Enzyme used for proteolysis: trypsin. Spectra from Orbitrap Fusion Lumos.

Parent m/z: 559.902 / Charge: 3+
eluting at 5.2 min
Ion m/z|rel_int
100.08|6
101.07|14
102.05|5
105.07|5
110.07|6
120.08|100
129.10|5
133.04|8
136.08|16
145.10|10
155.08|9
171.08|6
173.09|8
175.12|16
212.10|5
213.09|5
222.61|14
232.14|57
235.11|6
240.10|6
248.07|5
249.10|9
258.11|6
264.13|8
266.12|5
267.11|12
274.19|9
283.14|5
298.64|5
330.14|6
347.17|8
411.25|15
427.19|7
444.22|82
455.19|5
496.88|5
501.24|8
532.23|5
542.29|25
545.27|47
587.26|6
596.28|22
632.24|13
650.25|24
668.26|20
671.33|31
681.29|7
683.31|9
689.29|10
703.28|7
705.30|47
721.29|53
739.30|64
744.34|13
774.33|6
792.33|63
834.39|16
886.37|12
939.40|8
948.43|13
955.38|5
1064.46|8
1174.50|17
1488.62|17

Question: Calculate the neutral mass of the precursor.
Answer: The neutral mass is 1676.684 Da, from (m/z − 1.00728) × 3.

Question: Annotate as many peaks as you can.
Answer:
175.12 y1 +R
232.14 y2 +G
347.17 y3 +D
444.22 y4 +P
222.61 y4^2
545.27 y5 +T
705.30 y6 +C[Carbamidomethyl]
792.33 y7 +S
939.40 y8 +F
267.11 b2 +EH
668.26 b6
739.30 b7 +A
886.37 b8 +F
330.14 y3-NH3
427.19 y4-NH3
264.13 y5-H2O^2
774.33 y7-H2O
249.10 b2-H2O
650.25 b6-H2O
721.29 b7-H2O
955.38 b9-H2O
102.05 a1
213.09 PD internal
235.11 FS internal
248.07 SC[Carbamidomethyl] internal
266.12 HQ internal
101.07 imm Q
110.07 imm H
120.08 imm F
133.04 imm C(cam)

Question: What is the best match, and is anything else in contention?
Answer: EHQDGTAFSC[Carbamidomethyl]TPDGR
P(correct): 0.99
Probable co-eluting peptide: ATQGEQDNYEMHVR/3 at m/z 559.91, with b2 173.09, y2 274.19, y3 411.25, y4 542.29, y5 671.33, y6 834.39, y7 948.43